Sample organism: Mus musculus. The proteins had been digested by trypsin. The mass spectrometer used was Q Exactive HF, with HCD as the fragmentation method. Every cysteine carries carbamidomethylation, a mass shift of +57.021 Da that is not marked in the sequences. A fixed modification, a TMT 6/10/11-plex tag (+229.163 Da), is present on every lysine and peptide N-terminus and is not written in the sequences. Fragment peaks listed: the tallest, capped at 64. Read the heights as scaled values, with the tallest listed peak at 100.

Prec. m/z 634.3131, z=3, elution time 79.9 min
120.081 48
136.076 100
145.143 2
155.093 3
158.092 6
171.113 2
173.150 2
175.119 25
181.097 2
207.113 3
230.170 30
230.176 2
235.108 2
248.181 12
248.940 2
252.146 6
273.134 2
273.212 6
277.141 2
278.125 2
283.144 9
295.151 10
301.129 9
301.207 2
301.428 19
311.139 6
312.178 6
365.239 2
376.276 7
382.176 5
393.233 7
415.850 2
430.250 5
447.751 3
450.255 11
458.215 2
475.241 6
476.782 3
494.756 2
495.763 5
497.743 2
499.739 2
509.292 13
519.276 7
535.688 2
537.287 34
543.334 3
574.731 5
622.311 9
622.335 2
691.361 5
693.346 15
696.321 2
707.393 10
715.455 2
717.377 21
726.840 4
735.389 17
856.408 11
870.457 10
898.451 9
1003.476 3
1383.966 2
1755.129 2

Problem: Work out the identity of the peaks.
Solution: 175.119 (y1 +R) | 312.178 (y2 +H) | 475.241 (y3 +Y) | 622.311 (y4 +F) | 693.346 (y5 +A) | 856.408 (y6 +Y) | 1003.476 (y7 +F) | 393.233 (b1 +Y) | 450.255 (b2 +G) | 537.287 (b3 +S) | 735.389 (b5 +PT) | 898.451 (b6 +Y) | 158.092 (y1-NH3) | 295.151 (y2-NH3) | 458.215 (y3-NH3) | 519.276 (b3-H2O) | 717.377 (b5-H2O) | 365.239 (a1) | 509.292 (a3) | 707.393 (a5) | 870.457 (a6) | 207.113 (int. YA-CO) | 235.108 (int. YA) | 273.134 (int. YH-CO) | 283.144 (int. YF-CO) | 301.129 (int. YH) | 311.139 (int. YF) | 382.176 (int. FYA) | 120.081 (immonium F) | 136.076 (immonium Y) | 230.170 (whole tag)

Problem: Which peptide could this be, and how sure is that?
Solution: {"YGSPTYFYAFYHR": "99%"}